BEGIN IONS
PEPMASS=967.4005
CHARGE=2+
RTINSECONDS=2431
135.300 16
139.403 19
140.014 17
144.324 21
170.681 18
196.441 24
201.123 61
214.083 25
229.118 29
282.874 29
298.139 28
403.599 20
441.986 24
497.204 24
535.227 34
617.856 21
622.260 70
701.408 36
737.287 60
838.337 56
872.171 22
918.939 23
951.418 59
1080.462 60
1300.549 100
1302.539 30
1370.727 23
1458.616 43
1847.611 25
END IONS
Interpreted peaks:
- 201.123: a2
- 229.118: b2
- 298.139: b3-H2O
- 535.227: y4
- 622.260: y5
- 737.287: y6
- 838.337: y7
- 951.418: y8
- 1080.462: y9
- 1300.549: y11
- 1458.616: y13
Top candidate: EVSC[+57.0215]GTGYELTDSNNC[+57.0215]K
Chance of being right: 0.99
Calculated mass: 1932.7830 Da
Matched intensity: 59%
Bond coverage: 9 of 16
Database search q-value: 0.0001
Protein match: Fibulin-1 (FBLN1, A0A671YX00)
Organism: Sparus aurata
Neutral mass: 1932.786 Da
Order not fixed by the main ion series: E1-V2, S3-C4, G5-T6, G7-Y8, N14-K17

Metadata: Sample: Sparus aurata. Experimental condition: material: skin mucus; treatment: hypoxia. Protease: trypsin. Spectrometer: Q Exactive.